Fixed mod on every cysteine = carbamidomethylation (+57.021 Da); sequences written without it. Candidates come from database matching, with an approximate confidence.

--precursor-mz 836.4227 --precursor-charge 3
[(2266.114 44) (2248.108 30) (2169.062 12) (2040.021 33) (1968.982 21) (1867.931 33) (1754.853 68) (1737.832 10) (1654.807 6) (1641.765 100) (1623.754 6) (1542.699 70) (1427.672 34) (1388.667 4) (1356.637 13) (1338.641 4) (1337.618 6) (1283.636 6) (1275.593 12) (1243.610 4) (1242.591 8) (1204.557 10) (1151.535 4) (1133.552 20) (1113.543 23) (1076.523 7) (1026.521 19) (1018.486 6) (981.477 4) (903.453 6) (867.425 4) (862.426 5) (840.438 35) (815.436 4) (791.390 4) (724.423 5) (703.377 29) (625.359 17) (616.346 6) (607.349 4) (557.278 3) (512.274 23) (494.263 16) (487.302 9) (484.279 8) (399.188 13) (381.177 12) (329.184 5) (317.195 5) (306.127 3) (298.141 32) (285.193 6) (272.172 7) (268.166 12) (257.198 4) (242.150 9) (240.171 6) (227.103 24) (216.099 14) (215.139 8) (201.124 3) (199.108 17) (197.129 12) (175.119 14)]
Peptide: AAVPEATLIVDANESWHSEGLAAR (very high, 99%)
Molecular formula: C109H171N31O37 | Explained intensity: 82% | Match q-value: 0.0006 | Taxon: Enterobacter cloacae | Measured neutral mass: 2506.246 Da
Labelled peaks:
- y1, 175.12
- VP internal, 197.13
- PE-CO internal, 199.11
- TL internal, 215.14
- PE internal, 227.10
- b3, 242.15
- AVP internal, 268.17
- PEA internal, 298.14
- y3, 317.20
- PEAT internal, 399.19
- y5, 487.30
- PEATL internal, 512.27
- y10++, 557.28
- y6, 616.35
- PEATLI internal, 625.36
- y7, 703.38
- y8, 840.44
- y9, 1026.52
- y20-NH3++, 1076.52
- y10, 1113.54
- y21++, 1133.55
- y11, 1242.59
- y12, 1356.64
- y13, 1427.67
- y14, 1542.70
- y15-H2O, 1623.75
- y15, 1641.77
- y16-NH3, 1737.83
- y16, 1754.85
- y17, 1867.93
- y18, 1968.98
- y19, 2040.02
- y20, 2169.06
- y21-H2O, 2248.11
- y21, 2266.11

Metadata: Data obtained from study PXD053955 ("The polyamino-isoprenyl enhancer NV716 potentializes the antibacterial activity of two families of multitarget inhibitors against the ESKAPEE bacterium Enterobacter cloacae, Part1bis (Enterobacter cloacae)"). Source organism: Enterobacter cloacae. Conditions of this sample: strain: ATCC 23355; material: cell lysate; extract: streptavidin enrichment of click-labelled proteins. Digestion: trypsin. Tandem mass spectra were obtained on Q Exactive Plus. Charge deconvolution was applied to those fragments whose charge was readable.